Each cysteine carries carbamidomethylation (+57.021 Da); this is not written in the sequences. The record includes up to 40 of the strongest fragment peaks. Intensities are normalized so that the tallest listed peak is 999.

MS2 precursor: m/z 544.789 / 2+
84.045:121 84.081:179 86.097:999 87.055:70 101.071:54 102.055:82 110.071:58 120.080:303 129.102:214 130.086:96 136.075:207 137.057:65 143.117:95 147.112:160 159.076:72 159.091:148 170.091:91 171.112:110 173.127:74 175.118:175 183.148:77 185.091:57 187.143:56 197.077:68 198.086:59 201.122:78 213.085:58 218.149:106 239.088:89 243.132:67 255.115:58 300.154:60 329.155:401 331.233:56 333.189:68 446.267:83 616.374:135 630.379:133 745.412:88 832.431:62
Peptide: GGTGWAVELAK
Confidence: 0.90
PTMs: none
Explained intensity: 49%
Bonds covered: 4 of 10
Order not shown by the fragments: G1-W5, A6-E8
Annotated peaks: 84.045 -> E-H2O immonium, 84.081 -> K-NH3 immonium, 86.097 -> L/I immonium, 87.055 -> a2+, 102.055 -> E immonium, 129.102 -> y1-H2O+, 130.086 -> y1-NH3+, 147.112 -> y1+, 159.091 -> W immonium, 198.086 -> b3-H2O+, 201.122 -> y2-NH3+, 218.149 -> y2+, 300.154 -> int AVE, 331.233 -> y3+, 630.379 -> y6+

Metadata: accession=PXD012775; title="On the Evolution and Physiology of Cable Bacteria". Sample organism: Candidatus Electronema. The sample: material: freshwater sediment enrichment lysate. Digestion protease: trypsin. Acquisition instrument: Q Exactive. Charge deconvolution was applied to those fragments whose charge was readable.